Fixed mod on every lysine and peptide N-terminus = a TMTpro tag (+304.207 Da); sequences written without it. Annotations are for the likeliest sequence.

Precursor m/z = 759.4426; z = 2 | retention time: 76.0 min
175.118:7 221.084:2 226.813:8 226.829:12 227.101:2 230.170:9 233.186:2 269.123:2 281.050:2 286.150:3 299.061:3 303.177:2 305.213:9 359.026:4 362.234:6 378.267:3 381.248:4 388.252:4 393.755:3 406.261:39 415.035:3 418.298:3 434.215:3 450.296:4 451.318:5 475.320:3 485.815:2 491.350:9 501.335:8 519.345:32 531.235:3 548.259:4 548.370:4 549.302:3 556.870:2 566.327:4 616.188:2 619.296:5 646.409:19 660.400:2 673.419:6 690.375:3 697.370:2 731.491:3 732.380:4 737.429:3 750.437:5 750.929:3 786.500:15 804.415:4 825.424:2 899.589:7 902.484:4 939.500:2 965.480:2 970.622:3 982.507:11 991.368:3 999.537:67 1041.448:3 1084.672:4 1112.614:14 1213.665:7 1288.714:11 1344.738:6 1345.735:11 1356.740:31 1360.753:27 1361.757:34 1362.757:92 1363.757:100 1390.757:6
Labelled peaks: 175.118 y1, 286.150 y2-NH3, 303.177 y2, 305.213 cleaved tag, 378.267 a1, 381.248 IPGL internal, 406.261 b1, 434.215 y3, 491.350 a2, 501.335 b2-H2O, 519.345 b2, 531.235 y4-NH3, 548.259 y4, 566.327 PGLIAN internal, 619.296 y5, 673.419 b4, 732.380 y6, 750.437 prec-H2O++, 750.929 prec-NH3++, 786.500 b5, 899.589 b6, 902.484 y8, 970.622 b7, 982.507 y9-NH3, 999.537 y9, 1084.672 b8, 1112.614 y10
Peptide call: TIPGLIANMQR [confident]
Chemical formula: C60[13C]7H117N17[15N]2O18S | Theoretical neutral mass: 1516.8720 Da | Precursor error: -0.9 ppm | Share of listed intensity explained: 37% | Cleavages seen: 10 of 10 | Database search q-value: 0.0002 | Observed mass: 1516.871 Da | Residues whose order the peaks leave open: none

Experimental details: The enzyme used for digestion was trypsin. Instrument | Orbitrap Fusion Lumos.